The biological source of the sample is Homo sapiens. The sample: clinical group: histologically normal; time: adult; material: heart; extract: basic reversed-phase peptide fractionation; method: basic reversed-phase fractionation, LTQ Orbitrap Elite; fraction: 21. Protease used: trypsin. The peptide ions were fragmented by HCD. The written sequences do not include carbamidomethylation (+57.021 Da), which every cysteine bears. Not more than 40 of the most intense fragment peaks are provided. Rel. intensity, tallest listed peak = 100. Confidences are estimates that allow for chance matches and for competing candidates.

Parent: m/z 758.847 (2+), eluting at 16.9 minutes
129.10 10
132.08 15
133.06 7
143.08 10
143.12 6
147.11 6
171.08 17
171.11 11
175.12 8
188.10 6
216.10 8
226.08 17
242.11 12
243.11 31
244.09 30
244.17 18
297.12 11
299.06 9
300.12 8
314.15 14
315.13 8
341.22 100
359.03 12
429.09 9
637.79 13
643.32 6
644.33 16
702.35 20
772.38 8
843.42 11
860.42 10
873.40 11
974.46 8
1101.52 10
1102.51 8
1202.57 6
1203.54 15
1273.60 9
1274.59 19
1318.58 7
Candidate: NQATGSN[Deamidated]AQSSEPPK [85%] / N[Deamidated]QATGSNAQSSEPPK [5%]
PTMs: deamidation on N7
Formula: C60H97N19O27
Theoretical neutral mass: 1515.6801 Da
Protein: Xin actin-binding repeat-containing protein 1 (XIRP1, Q702N8)
Protein positions: 1413-1427
Precursor neutral mass: 1515.679 Da
Labelled peaks for the leading candidate: [(147.11, "y1 +K"), (244.17, "y2 +P"), (341.22, "y3 +P"), (644.33, "y6 +SSE"), (772.38, "y7 +Q"), (843.42, "y8 +A"), (1102.51, "y11 +GSN[Deamidated]"), (1203.54, "y12 +T"), (1274.59, "y13 +A"), (243.11, "b2 +NQ"), (314.15, "b3 +A"), (129.10, "y1-H2O"), (226.08, "b2-NH3"), (297.12, "b3-NH3"), (188.10, "QS-CO internal"), (216.10, "QS internal"), (315.13, "N[Deamidated]AQ internal")]